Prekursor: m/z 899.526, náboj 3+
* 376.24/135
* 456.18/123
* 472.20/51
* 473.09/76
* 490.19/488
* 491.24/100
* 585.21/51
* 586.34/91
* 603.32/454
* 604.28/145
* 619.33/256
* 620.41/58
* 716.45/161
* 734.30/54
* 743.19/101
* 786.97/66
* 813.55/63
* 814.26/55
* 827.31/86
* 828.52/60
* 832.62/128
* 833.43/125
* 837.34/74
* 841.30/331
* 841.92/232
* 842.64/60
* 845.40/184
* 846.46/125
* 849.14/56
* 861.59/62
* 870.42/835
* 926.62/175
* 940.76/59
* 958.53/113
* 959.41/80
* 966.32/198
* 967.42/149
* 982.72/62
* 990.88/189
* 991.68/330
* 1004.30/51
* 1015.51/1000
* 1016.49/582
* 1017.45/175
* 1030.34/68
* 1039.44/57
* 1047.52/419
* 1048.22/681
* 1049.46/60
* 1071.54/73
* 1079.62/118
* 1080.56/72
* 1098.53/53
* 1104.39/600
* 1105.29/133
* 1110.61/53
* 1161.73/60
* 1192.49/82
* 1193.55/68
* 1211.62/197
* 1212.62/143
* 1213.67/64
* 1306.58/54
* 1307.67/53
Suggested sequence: (+229.16)-LLYPADIPVGNDQLLEILNK(+229.16)
Confidence in the match: very strong, 99%
Modifications: a TMT 6/10/11-plex tag on the N-terminus and a TMT 6/10/11-plex tag on K20
Elemental formula: C119[13C]8H208N26[15N]2O35
Calculated monoisotopic mass: 2695.5566 Da
Matched intensity: 68%
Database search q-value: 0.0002
Neutral mass: 2695.556 Da
Assigned peaks: {"y1": 376.24, "b2": 456.18, "y2-H2O": 472.20, "y2": 490.19, "y2 M+1": 491.24, "y3-H2O": 585.21, "y3-NH3": 586.34, "y3": 603.32, "y3 M+1": 604.28, "b3": 619.33, "b3 M+1": 620.41, "y4": 716.45, "y11-H2O++": 734.30, "y11++": 743.19, "b13++": 813.55, "y13-H2O++": 832.62, "y13++": 841.30, "y5": 845.40, "y5 M+1": 846.46, "b14++": 870.42, "b15++": 926.62, "y6": 958.53, "y6 M+1": 959.41, "b16++ or y16++": 990.88, "b7": 1015.51, "b7 M+1": 1016.49, "y17++": 1039.44, "b17++": 1047.52, "y7": 1071.54, "b18++": 1104.39, "b9": 1211.62, "b9 M+1": 1212.62}

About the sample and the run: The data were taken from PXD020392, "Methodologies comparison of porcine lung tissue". The origin of the sample is Sus scrofa domesticus. Digested with trypsin. For these measurements the instrument was Orbitrap Fusion Lumos and fragmentation was done by CID. Fragments were measured at unit resolution, so match them within 0.5 m/z.